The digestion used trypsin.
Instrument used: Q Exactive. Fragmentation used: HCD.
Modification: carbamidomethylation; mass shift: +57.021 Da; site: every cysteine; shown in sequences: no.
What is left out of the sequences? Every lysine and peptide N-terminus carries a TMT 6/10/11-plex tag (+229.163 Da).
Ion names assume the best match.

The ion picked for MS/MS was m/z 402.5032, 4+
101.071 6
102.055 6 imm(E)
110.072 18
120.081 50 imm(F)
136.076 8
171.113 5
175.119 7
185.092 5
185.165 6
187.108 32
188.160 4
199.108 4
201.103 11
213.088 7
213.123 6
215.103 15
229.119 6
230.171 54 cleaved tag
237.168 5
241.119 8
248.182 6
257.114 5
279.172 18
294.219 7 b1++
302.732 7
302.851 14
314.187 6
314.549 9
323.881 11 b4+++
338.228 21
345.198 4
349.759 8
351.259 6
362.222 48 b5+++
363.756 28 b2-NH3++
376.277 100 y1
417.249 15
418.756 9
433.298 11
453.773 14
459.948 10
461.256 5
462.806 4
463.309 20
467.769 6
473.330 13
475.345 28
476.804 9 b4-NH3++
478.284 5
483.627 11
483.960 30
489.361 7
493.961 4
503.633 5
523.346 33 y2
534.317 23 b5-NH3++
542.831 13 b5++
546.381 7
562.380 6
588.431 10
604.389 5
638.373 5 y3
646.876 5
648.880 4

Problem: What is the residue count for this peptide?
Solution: It contains 7 residues.

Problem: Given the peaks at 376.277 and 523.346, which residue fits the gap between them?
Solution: Observed 147.069, residue mass 147.068, matched to phenylalanine (F).

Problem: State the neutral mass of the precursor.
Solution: In daltons, 1605.984, from (m/z − 1.00728) × 4.

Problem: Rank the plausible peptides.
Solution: KRPEDFK (90%)

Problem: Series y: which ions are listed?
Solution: y1, y2 and y3.